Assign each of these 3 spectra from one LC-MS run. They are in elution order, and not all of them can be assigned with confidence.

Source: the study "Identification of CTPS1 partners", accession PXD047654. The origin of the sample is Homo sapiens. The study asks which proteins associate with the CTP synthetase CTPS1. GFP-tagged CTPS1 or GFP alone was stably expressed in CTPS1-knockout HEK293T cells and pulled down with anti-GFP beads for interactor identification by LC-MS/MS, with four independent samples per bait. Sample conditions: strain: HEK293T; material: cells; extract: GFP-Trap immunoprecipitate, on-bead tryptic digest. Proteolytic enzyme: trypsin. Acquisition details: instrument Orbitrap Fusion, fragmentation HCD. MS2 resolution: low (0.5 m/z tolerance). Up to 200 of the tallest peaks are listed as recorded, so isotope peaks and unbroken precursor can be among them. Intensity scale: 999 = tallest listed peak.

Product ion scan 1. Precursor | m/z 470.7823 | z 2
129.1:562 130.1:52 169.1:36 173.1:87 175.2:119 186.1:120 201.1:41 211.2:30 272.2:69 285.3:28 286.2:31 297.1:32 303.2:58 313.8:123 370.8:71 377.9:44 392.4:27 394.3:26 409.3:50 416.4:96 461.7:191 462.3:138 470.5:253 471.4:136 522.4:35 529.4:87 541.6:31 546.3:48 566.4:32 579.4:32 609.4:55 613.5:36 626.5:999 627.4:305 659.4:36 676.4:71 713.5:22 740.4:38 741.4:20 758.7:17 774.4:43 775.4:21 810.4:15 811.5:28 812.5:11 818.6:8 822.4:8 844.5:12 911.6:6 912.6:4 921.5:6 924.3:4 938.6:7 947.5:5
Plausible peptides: {"KSVEPPKR": "40%", "KSVPEPKR": "5%"}
Two adjacent residues could be the other way round.
Assignments (best match): 175.2 is y1, 303.2 is y2, 626.5 is y5, 313.8 is y5++, 285.3 is y2-H2O, 286.2 is y2-NH3, 609.4 is y5-NH3, 297.1 is b3-H2O, 416.4 is a4, 461.7 is p-H2O++, 627.4 is y5 M+1

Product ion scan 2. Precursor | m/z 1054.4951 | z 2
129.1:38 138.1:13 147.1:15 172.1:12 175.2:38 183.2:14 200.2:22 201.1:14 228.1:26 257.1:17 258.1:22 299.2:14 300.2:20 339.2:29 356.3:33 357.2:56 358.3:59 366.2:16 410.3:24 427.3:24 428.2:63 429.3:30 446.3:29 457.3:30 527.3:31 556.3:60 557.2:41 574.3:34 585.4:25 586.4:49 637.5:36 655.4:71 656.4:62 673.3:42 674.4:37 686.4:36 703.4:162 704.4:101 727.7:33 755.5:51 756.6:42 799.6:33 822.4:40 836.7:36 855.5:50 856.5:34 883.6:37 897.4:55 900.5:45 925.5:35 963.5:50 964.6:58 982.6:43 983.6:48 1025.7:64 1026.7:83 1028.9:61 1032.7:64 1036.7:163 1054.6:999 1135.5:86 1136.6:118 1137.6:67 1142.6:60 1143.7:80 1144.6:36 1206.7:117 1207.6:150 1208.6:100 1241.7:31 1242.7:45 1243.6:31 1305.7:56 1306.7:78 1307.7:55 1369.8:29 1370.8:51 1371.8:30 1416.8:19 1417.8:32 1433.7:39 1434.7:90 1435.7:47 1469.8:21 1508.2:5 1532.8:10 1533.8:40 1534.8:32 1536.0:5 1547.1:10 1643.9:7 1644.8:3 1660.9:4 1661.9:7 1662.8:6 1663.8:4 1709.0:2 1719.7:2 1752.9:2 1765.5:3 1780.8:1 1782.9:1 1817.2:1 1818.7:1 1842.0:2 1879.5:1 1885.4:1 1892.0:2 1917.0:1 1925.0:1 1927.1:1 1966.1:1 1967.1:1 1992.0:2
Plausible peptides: no confident match

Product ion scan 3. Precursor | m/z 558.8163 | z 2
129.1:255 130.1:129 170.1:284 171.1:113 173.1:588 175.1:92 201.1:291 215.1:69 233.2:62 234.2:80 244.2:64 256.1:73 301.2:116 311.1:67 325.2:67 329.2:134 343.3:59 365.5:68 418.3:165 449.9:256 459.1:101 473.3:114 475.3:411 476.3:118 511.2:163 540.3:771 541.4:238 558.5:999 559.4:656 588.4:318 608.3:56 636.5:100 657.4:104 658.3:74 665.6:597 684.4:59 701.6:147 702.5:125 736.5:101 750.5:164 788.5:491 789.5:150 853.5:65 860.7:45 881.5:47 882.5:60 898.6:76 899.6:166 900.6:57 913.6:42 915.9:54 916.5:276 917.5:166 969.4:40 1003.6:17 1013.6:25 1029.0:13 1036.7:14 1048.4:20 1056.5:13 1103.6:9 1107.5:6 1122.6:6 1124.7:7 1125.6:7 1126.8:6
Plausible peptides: {"SLQSLLGPSSK": "99%"}
Modifications: none | Precursor error: -0.5 ppm | Explained intensity: 41% | Backbone bonds with an ion: 7 of 10
Assignments: 234.2 is y2, 418.3 is y4, 475.3 is y5, 588.4 is y6, 701.6 is y7, 788.5 is y8, 916.5 is y9, 459.1 is y9++, 201.1 is b2, 329.2 is b3, 129.1 is y1-H2O, 684.4 is y7-NH3, 898.6 is y9-H2O, 899.6 is y9-NH3, 311.1 is b3-H2O, 173.1 is a2, 301.2 is a3, 476.3 is y5 M+1, 789.5 is y8 M+1, 900.6 is y9-NH3 M+1, 917.5 is y9 M+1